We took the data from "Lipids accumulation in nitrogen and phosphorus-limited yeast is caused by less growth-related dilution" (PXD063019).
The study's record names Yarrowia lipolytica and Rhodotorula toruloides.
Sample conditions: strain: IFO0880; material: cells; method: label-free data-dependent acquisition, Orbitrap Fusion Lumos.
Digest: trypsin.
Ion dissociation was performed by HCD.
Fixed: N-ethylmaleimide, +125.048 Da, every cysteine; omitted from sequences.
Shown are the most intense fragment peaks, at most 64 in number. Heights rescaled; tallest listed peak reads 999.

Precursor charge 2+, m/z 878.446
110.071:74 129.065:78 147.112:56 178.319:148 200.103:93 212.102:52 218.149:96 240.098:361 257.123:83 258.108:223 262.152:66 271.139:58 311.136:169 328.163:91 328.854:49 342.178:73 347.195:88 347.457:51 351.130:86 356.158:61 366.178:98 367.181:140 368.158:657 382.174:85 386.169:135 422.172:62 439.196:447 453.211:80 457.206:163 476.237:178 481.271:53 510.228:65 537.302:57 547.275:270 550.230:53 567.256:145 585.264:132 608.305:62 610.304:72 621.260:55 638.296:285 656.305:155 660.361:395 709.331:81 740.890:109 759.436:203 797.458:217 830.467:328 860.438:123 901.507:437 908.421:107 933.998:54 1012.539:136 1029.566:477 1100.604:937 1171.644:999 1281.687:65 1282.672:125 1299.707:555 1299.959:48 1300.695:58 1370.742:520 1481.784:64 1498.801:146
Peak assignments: {"147.11": "y1", "200.10": "int. QA", "218.15": "y2", "240.10": "b2-H2O", "258.11": "b2", "328.16": "int. QQA", "342.18": "int. AQAA", "347.20": "y3", "368.16": "b3-H2O", "386.17": "b3", "439.20": "b4-H2O", "457.21": "b4", "476.24": "y4", "547.28": "y5", "567.26": "b5-H2O", "585.26": "b5", "638.30": "b6-H2O", "656.31": "b6", "660.36": "y6", "709.33": "b7-H2O", "740.89": "y15-H2O++", "759.44": "y7", "830.47": "y8", "901.51": "y9", "908.42": "b9-H2O", "1012.54": "y10-NH3", "1029.57": "y10", "1100.60": "y11", "1171.64": "y12", "1281.69": "y13-H2O", "1282.67": "y13-NH3", "1299.71": "y13", "1370.74": "y14", "1481.78": "y15-NH3", "1498.80": "y15"}
Best hit: EQQAQAAQAAVLAEEAK (99%)
Modifications: none
Theoretical neutral mass: 1754.8799 Da
Protein: Proteophosphoglycan ppg4 (FGENESH: predicted gene_12.115, A0A0K3CKA1)
Residues the ladder does not order: E1-Q2